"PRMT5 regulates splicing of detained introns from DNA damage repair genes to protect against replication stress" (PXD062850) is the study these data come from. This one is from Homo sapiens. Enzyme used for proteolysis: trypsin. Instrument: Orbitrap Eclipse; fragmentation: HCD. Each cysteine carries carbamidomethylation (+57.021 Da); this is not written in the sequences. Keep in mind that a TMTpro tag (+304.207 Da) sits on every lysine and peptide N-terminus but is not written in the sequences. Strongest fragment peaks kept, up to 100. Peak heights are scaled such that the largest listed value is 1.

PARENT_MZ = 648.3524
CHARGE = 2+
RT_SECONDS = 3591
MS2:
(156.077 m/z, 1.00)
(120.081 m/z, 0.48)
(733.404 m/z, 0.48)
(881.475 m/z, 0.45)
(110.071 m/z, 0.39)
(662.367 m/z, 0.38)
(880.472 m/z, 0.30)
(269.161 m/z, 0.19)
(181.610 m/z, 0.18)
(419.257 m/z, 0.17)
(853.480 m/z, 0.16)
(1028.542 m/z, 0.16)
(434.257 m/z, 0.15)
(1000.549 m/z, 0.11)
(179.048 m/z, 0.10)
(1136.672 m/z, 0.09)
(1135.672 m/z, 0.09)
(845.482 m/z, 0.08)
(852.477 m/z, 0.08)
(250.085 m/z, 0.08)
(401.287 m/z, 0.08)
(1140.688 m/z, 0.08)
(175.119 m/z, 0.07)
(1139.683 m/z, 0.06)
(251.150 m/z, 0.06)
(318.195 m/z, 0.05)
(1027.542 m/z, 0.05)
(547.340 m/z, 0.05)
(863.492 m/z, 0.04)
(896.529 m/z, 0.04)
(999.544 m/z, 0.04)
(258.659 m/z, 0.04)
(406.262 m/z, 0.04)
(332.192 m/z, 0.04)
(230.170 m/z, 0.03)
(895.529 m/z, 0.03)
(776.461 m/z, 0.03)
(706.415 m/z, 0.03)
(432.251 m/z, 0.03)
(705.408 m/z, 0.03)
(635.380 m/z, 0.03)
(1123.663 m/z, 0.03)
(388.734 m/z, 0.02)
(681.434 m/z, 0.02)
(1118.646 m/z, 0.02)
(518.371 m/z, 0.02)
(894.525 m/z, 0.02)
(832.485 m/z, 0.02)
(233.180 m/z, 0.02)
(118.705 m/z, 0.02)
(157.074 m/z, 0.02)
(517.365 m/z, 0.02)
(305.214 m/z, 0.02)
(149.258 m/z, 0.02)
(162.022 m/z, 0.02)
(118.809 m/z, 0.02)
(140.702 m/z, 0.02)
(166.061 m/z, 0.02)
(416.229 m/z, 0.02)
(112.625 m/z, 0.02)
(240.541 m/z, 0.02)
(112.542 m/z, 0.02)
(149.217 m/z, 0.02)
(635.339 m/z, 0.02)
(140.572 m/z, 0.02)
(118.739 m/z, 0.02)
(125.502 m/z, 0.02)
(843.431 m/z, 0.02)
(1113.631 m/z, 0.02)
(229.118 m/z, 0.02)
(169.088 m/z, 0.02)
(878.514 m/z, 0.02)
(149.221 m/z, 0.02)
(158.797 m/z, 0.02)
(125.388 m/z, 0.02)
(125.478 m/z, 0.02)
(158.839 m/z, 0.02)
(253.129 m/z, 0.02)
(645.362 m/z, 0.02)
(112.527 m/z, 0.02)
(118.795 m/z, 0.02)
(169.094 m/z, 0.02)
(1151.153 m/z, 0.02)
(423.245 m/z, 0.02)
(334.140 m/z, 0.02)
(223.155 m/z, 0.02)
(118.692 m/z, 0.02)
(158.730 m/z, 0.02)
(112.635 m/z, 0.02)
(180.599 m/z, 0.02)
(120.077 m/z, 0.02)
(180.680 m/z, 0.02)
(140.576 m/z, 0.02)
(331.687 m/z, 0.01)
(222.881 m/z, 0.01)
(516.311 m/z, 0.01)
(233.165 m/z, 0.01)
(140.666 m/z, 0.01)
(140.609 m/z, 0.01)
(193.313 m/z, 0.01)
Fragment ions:
- 110.071: immonium H
- 120.081: immonium F
- 156.077: y1
- 229.118: internal LD
- 251.150: y2-18
- 269.161: y2
- 305.214: whole tag
- 334.140: internal DAF
- 406.262: a1
- 416.229: y3
- 434.257: b1
- 547.340: b2
- 662.367: b3
- 705.408: a4
- 733.404: b4
- 852.477: a5
- 880.472: b5
- 999.544: a6
- 1027.542: b6
First choice: ELDAFFLH 99%
Mods: only the fixed ones | Elemental formula: C56[13C]7H91N11[15N]2O16 | Monoisotopic mass: 1294.6882 Da | Precursor mass error: +1.6 ppm | Protein: Secretagogin (SCGN, O76038) | Residues: 36-43 | Measured neutral mass: 1294.690 Da | Peptide ends: one end was not made by the enzyme | Stretches of unproven order: none